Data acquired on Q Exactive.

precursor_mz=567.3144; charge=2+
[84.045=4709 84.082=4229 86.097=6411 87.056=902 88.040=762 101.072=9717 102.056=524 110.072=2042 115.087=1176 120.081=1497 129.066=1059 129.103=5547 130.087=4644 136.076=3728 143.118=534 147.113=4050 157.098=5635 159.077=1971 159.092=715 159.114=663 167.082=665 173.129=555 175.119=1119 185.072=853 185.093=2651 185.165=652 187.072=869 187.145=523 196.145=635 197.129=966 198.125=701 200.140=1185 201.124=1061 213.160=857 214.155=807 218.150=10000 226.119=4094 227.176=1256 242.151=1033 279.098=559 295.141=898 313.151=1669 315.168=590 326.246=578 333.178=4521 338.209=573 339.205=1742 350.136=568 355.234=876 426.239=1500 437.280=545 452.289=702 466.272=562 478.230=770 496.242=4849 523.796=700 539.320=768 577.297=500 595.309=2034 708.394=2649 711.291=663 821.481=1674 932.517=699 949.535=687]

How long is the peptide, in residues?
The peptide has 10 residues.

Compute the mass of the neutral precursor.
Neutral mass = 2 × (m/z − 1.00728) = 1132.614 Da.

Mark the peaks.
147.113 [y(1)] | 218.150 [y(2)] | 333.178 [y(3)] | 496.242 [y(4)] | 595.309 [y(5)] | 708.394 [y(6)] | 821.481 [y(7)] | 949.535 [y(8)] | 523.796 [y(9)++] | 185.093 [b(2)] | 313.151 [b(3)] | 426.239 [b(4)] | 539.320 [b(5)] | 129.103 [y(1)-H2O] | 130.087 [y(1)-NH3] | 200.140 [y(2)-H2O] | 201.124 [y(2)-NH3] | 315.168 [y(3)-H2O] | 478.230 [y(4)-H2O] | 932.517 [y(8)-NH3] | 167.082 [b(2)-H2O] | 295.141 [b(3)-H2O] | 157.098 [a(2)] | 159.077 [int(N[+0.9840]A-CO)] | 185.165 [int(LV-CO)] | 187.072 [int(N[+0.9840]A)] | 198.125 [int(PQ-CO)] | 213.160 [int(LV)] | 214.155 [int(QL-CO)] | 226.119 [int(PQ)] | 227.176 [int(LL)] | 242.151 [int(QL)] | 279.098 [int(YN[+0.9840])] | 326.246 [int(LLV)] | 339.205 [int(PQL)] | 350.136 [int(YN[+0.9840]A)] | 355.234 [int(QLL)] | 452.289 [int(PQLL)] | 84.045 [imm Q-NH3] | 84.082 [imm K-NH3] | 86.097 [imm L/I] | 101.072 [imm Q] | 136.076 [imm Y]

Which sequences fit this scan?
SPQLLVYN[+0.9840]AK
Reliability: high, 99%

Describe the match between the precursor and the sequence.
A theoretical m/z of 567.3137 puts the error at +1.3 ppm.

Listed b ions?
b2, b3, b4 and b5.

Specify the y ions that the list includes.
y1, y2, y3, y4, y5, y6, y7, y8 and y9.

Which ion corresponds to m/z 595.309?
Assignment for m/z 595.309: y(5), i.e. the last 5 residues (VYNAK), charge 1+.